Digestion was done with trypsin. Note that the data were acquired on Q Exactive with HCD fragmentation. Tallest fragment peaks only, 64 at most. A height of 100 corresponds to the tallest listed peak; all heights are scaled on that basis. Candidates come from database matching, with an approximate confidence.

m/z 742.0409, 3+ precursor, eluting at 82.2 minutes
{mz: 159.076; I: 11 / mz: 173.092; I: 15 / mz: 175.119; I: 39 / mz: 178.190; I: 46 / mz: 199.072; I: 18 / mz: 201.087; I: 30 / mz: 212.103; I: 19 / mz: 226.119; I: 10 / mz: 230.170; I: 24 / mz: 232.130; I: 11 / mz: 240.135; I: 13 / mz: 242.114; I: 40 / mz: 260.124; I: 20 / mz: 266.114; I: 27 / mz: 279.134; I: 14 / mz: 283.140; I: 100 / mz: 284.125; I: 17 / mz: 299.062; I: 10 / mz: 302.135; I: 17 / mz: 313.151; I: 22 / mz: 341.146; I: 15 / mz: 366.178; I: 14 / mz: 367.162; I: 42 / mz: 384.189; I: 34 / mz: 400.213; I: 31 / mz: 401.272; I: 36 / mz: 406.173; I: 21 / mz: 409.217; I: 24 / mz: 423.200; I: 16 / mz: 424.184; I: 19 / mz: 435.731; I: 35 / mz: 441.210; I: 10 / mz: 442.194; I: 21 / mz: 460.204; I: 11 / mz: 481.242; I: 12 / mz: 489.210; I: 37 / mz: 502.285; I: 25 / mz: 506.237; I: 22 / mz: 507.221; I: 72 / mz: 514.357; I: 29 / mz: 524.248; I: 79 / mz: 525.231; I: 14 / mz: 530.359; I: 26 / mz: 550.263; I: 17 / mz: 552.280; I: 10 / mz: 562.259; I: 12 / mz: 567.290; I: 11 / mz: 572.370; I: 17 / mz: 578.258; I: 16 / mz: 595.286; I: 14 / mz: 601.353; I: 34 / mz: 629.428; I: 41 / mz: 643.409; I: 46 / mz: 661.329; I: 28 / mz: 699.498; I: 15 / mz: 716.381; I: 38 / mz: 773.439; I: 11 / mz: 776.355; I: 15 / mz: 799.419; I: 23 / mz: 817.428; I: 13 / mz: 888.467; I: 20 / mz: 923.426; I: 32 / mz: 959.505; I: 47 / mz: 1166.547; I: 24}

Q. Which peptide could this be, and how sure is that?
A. {"(+229.16)-GTGGVDTAAVGSVFDVSNADR": "99%"}

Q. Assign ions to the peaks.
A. 175.119 is y1; 230.170 is cleaved tag; 284.125 is int(DVS-18); 302.135 is int(DVS); 502.285 is b4; 562.259 is y5; 601.353 is b5; 661.329 is y6; 716.381 is b6; 776.355 is y7; 799.419 is b7-18; 817.428 is b7; 888.467 is b8; 923.426 is y8; 959.505 is b9; 1166.547 is y11

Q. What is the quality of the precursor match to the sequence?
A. A theoretical m/z of 742.0396 puts the error at +1.7 ppm.